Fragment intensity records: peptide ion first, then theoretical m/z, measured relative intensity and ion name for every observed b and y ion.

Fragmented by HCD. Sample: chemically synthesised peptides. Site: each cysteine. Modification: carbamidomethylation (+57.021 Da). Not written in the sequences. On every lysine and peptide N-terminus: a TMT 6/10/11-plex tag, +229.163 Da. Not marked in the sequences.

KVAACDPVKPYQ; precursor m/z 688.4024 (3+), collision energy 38
147.076 13 y1
294.218 8 b1^2
310.140 10 y2
343.752 12 b2^2
379.270 22 b3^2
407.193 17 y3
414.789 13 b4^2
494.804 9 b5^2
552.318 100 b6^2
587.428 8 b1
600.844 9 b7^2
650.378 9 b8^2
686.497 3 b2
757.534 5 b3
764.450 18 y4
828.571 5 b4
829.007 9 b9^2
863.519 3 y5
960.572 23 y6
988.601 2 b5
1103.628 15 b6
1235.629 1 y8
1299.750 3 b8

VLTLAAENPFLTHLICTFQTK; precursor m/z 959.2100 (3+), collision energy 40
329.239 48 b1
376.276 36 y1
442.323 37 b2
477.323 42 y2
543.370 55 b3
605.382 28 y3
656.454 66 b4
727.492 100 b5
752.450 22 y4
795.947 1 y11^2
798.529 66 b6
818.967 2 b13^2
853.498 20 y5
927.571 70 b7
1013.529 38 y6
1041.614 91 b8
1126.613 29 y7
1138.667 3 b9
1239.697 16 y8
1285.735 8 b10
1376.756 6 y9
1398.819 3 b11
1477.803 4 y10
1499.867 1 b12

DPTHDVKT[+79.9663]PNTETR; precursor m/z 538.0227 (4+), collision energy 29
175.119 16 y1
276.167 29 y2
340.682 17 b4^2
345.197 70 b1
359.180 29 y6^2
398.195 74 b5^2
405.209 5 y3
417.908 33 b7^3
442.250 4 b2
447.730 28 b6^2
452.236 4 y9^3
506.257 11 y4
536.264 19 y11^3
543.298 26 b3
548.611 8 b10^3
602.298 53 y13^3
620.300 9 y5
625.308 18 b12^3
626.359 4 b7^2
628.316 10 y8^2
677.850 16 y9^2
717.353 100 y6
735.364 17 y10^2

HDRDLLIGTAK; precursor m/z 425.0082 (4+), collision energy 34
224.160 3 y2^2
251.800 2 b4^3
274.684 1 y3^2
289.494 2 b5^3
319.682 2 b3^2
367.229 2 b1
376.276 79 y1
377.196 46 b4^2
433.738 53 b5^2
447.313 46 y2
482.256 6 b2
490.280 100 b6^2
546.822 22 b7^2
548.361 4 y3
575.333 39 b8^2
605.382 9 y4
625.856 3 b9^2
866.468 3 b5
979.552 4 b6

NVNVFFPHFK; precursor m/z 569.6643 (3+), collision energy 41
330.705 35 y3^2
344.213 21 b1
376.276 44 y1
379.232 7 y4^2
443.282 25 b2
523.344 95 y2
557.324 100 b3
656.393 86 b4
660.403 29 y3
757.456 30 y4
803.461 42 b5
904.524 3 y5
950.530 9 b6

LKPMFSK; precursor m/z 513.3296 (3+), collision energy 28
343.254 13 b1
350.760 100 b2^2
376.276 5 y1
399.286 1 b3^2
419.738 7 y5^2
463.308 13 y2
464.806 19 b4^2
538.341 17 b5^2
581.857 3 b6^2
598.367 28 y6^2
610.376 11 y3
700.512 4 b2
741.417 2 y4
838.469 28 y5

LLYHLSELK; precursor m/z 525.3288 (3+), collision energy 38
343.254 10 b1
376.276 30 y1
378.734 34 b4^2
435.276 4 b5^2
456.338 31 b2
478.292 2 y6^2
478.792 6 b6^2
489.360 26 y2
543.313 4 b7^2
618.402 23 y3
619.402 100 b3
705.434 62 y4
756.461 16 b4
818.518 17 y5

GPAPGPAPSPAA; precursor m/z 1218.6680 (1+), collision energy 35
258.145 44 y3
287.192 33 b1
345.177 7 y4
384.244 12 b2
442.230 36 y5
455.282 100 b3
513.267 3 y6
552.334 8 b4
609.356 46 b5
610.320 9 y7
667.341 5 y8
706.409 9 b6
764.394 47 y9
777.446 42 b7
932.484 5 y11
961.530 12 b9
1129.620 4 b11

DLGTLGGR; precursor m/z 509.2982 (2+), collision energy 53
175.119 58 y1
232.140 9 y2
289.162 13 y3
345.197 100 b1
402.246 11 y4
458.281 32 b2
503.294 3 y5
515.303 63 b3
560.315 7 y6
616.350 24 b4
673.399 27 y7
729.434 2 b5